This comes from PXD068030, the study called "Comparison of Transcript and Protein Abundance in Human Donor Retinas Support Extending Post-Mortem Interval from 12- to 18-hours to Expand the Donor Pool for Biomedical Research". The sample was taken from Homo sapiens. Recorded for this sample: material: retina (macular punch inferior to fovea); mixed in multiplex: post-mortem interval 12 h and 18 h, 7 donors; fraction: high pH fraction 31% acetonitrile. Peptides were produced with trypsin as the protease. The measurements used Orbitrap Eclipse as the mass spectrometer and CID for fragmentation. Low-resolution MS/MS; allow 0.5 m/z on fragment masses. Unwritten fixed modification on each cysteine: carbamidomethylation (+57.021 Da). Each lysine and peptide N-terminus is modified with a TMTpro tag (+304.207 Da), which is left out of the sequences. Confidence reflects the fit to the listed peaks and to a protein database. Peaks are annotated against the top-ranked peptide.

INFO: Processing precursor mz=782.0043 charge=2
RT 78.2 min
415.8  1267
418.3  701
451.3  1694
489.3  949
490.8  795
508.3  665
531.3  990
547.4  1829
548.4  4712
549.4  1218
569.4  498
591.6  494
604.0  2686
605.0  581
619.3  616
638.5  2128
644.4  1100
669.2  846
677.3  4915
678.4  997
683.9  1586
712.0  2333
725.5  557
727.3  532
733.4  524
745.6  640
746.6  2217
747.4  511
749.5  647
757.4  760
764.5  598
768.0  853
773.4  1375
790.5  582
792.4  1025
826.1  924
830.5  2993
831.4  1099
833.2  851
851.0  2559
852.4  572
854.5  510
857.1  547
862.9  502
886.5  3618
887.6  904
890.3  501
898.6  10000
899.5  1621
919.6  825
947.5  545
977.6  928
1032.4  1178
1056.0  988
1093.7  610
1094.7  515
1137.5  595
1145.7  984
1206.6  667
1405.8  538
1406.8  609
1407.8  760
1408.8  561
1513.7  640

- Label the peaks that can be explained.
  * 451.3 = y(1)
* 677.3 = y(3)
* 790.5 = y(4)
* 919.6 = y(5)
* 1032.4 = y(6)
* 1145.7 = y(7)
* 418.3 = b(1)
* 531.3 = b(2)
* 644.4 = b(3)
* 886.5 = b(5)
* 678.4 = y(3) isotope
* 887.6 = b(5) isotope

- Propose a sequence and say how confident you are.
  LLLEIPEK
Assignment confidence: very strong, 99%
Competing matches: none found

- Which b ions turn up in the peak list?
  b1, b2, b3 and b5.

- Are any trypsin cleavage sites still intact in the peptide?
  Count: 0.

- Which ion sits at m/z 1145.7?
  m/z 1145.7 is due to y(7), that is, the last 7 residues (LLEIPEK), charge 1+.